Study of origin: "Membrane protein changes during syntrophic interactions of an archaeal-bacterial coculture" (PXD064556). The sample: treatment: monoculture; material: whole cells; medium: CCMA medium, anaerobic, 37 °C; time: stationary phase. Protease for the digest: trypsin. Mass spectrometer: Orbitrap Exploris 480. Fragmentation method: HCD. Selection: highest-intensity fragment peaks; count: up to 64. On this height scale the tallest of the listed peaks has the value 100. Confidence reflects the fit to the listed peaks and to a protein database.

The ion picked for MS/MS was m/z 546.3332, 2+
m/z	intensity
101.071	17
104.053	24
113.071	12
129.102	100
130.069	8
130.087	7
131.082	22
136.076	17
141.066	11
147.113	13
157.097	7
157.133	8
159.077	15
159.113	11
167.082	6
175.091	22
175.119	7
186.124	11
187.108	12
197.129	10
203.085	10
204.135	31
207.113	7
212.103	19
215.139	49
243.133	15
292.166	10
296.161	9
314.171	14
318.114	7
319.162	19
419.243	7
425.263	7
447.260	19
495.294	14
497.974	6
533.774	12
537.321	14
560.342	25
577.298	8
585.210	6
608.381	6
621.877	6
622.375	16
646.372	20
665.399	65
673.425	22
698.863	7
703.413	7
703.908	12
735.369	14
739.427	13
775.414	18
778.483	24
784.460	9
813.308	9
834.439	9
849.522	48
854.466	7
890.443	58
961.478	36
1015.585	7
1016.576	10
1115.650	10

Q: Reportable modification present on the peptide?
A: No.

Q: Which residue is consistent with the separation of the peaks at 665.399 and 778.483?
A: Measured gap 113.084 versus residue mass 113.084: a match to leucine or isoleucine (L/I).

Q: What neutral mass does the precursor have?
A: Multiplying (m/z − 1.00728) by 2 gives a neutral mass of 1090.652 Da.

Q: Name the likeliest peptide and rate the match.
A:
1) EIAIGLGKYK (probable)

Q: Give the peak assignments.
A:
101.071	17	none
104.053	24	none
113.071	12	none
129.102	100	y1-H2O
130.069	8	none
130.087	7	y1-NH3
131.082	22	none
136.076	17	Y immonium
141.066	11	none
147.113	13	y1
157.097	7	none
157.133	8	none
159.077	15	none
159.113	11	none
167.082	6	none
175.091	22	none
175.119	7	none
186.124	11	none
187.108	12	none
197.129	10	none
203.085	10	none
204.135	31	none
207.113	7	none
212.103	19	none
215.139	49	a2
243.133	15	b2
292.166	10	y2-H2O
296.161	9	b3-H2O
314.171	14	b3
318.114	7	none
319.162	19	none
419.243	7	none
425.263	7	y8^2+
447.260	19	none
495.294	14	y4
497.974	6	none
533.774	12	none
537.321	14	p-H2O^2+
560.342	25	none
577.298	8	none
585.210	6	none
608.381	6	y5
621.877	6	none
622.375	16	none
646.372	20	none
665.399	65	y6
673.425	22	none
698.863	7	none
703.413	7	none
703.908	12	none
735.369	14	none
739.427	13	none
775.414	18	none
778.483	24	y7
784.460	9	none
813.308	9	none
834.439	9	none
849.522	48	y8
854.466	7	none
890.443	58	none
961.478	36	none
1015.585	7	none
1016.576	10	none
1115.650	10	none